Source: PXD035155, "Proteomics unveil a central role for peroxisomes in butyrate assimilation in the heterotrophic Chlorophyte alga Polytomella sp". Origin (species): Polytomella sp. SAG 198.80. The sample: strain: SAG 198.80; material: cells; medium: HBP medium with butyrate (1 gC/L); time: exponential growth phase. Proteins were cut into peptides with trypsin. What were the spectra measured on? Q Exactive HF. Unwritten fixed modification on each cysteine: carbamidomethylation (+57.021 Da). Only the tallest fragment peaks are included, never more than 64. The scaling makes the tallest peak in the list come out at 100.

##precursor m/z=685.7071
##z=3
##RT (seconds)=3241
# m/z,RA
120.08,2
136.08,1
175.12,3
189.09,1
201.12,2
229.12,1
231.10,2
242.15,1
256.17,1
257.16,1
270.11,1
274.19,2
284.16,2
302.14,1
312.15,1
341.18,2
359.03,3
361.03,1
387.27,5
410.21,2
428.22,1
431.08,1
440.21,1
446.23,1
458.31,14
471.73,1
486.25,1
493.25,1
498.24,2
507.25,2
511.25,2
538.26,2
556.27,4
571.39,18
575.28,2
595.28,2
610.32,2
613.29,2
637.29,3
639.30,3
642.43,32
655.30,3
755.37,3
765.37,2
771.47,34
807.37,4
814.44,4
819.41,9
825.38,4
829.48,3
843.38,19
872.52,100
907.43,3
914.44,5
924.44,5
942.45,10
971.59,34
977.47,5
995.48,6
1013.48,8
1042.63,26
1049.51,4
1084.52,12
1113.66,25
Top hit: STLGSGAGPDVAAVTEAIAIVR
Estimated probability: 99%
Modifications: none
Theoretical neutral mass: 2054.1008 Da
Mass error: -0.6 ppm
Explained intensity: 82%
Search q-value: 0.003
Measured neutral mass: 2054.099 Da
Stretches of unproven order: S1-T2, L3-S5, G6-D10
Annotation: 175.12 is y1; 189.09 is b2; 201.12 is internal VT; 231.10 is internal TE; 242.15 is internal VAA; 256.17 is internal AIA; 257.16 is y2-NH3; 270.11 is internal GPD; 274.19 is y2; 284.16 is b3-H2O; 302.14 is internal TEA; 312.15 is internal PDV; 341.18 is b4-H2O; 387.27 is y3; 428.22 is b5-H2O; 446.23 is b5; 458.31 is y4; 556.27 is b7-H2O; 571.39 is y5; 613.29 is b8-H2O; 642.43 is y6; 771.47 is y7; 825.38 is b10-H2O; 843.38 is b10; 872.52 is y8; 924.44 is b11-H2O; 942.45 is b11; 971.59 is y9; 995.48 is b12-H2O; 1013.48 is b12; 1042.63 is y10; 1084.52 is b13; 1113.66 is y11